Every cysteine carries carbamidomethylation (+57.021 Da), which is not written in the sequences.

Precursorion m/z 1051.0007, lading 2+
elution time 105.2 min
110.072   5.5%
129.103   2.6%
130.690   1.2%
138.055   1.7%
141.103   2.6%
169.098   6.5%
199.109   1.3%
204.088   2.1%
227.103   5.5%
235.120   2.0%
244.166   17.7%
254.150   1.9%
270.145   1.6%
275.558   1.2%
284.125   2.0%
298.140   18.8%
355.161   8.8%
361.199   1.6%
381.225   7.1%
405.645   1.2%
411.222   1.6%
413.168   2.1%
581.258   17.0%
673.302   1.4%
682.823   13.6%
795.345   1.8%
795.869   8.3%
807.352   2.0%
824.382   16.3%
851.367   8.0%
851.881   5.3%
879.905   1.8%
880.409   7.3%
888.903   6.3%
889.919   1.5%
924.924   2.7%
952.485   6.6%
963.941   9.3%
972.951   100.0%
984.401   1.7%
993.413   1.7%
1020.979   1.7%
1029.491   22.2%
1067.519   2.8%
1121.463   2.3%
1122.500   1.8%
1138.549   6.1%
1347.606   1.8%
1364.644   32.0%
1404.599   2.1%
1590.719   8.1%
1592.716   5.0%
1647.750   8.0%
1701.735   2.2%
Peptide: [Carbamyl]-LPAEGPEPEADSQEQVHPK (prob. 99%)
PTMs: carbamylation on the N-terminus; Elemental formula: C89H137N25O34; Precursor error: +5.2 ppm; Share of listed intensity explained: 78%; Bonds covered: 11 of 18; Source protein: P antigen family member 1 (PAGE1, O75459); Protein positions: 94-112; Protein's organism: Homo sapiens; Precursor neutral mass: 2099.987 Da; Stretches of unproven order: P6-E7, P8-E9, S12-V16, P18-K19
Peak identities:
ion	m/z
immonium H	110.072
a(1)	129.103
int. PA-CO	141.103
int. PA	169.098
int. PE-CO	199.109
int. PE	227.103
int. HP	235.120
y(2)	244.166
b(2)	254.150
int. EGP	284.125
int. PAE	298.140
int. PAEG	355.161
y(3)	381.225
int. EGPE	413.168
int. PAEGPE	581.258
y(12)²⁺	682.823
y(14)²⁺	795.869
y(15)²⁺	824.382
y(16)-H2O²⁺	879.905
y(16)²⁺	888.903
y(8)	952.485
y(18)-H2O²⁺	963.941
y(18)²⁺	972.951
y(9)	1067.519
y(10)	1138.549
y(12)-NH3	1347.606
y(12)	1364.644
y(15)	1647.750

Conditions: Organism of origin: Homo sapiens. Conditions of this sample: material: cell line; strain: IGROV1CP. Enzyme used for proteolysis: trypsin. Fragmentation was carried out by HCD.